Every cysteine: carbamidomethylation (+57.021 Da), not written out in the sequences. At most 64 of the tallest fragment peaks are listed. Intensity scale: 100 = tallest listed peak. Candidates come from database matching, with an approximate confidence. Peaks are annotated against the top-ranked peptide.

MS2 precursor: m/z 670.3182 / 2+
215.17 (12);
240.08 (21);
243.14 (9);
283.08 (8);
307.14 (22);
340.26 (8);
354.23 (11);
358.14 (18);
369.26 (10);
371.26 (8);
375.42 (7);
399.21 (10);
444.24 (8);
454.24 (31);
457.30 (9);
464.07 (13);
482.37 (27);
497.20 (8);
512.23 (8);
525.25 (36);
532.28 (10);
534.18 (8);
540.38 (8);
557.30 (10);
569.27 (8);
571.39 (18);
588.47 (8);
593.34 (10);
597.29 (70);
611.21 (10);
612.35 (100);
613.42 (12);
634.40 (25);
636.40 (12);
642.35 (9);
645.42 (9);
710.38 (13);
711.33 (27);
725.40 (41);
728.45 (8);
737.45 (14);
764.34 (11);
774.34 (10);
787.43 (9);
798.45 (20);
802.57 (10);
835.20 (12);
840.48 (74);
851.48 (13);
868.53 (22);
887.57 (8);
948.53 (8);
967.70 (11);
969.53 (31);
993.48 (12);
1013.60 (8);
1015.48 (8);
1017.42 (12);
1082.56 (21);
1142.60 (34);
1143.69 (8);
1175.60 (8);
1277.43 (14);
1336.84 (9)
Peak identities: 307.14 is y(2) +CK; 454.24 is y(3) +F; 525.25 is y(4) +A; 612.35 is y(5) +S; 725.40 is y(6) +I; 840.48 is y(7) +D; 969.53 is y(8) +E; 1082.56 is y(9) +L; 371.26 is b(3) +QEL; 728.45 is b(6) +EDI; 240.08 is b(2)-H2O; 354.23 is b(3)-NH3; 597.29 is b(5)-H2O; 710.38 is b(6)-H2O; 711.33 is b(6)-NH3; 798.45 is b(7)-NH3; 868.53 is b(8)-H2O; 1015.48 is b(9)-H2O; 1175.60 is b(10)-H2O; 787.43 is a(7); 613.42 is y(5)+i
Candidate peptides:
1) QELEDISAFCK: 0.99
Elemental formula: C57H90N14O21S
Calculated mass: 1338.6126 Da
Error: +6.9 ppm
Cleavages seen: 8 of 10
Residues the ladder does not order: Q1-E2, C10-K11

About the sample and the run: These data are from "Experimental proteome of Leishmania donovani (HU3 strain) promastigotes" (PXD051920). This one is from Leishmania donovani. Sample conditions: strain: HU3; material: promastigote cells; time: mid-logarithmic growth phase; medium: RPMI with 10% fetal bovine serum and hemin. Proteins were subjected to digestion with trypsin. Mass spectrometer: LTQ Orbitrap Velos. MS2 resolution: low (0.5 m/z tolerance).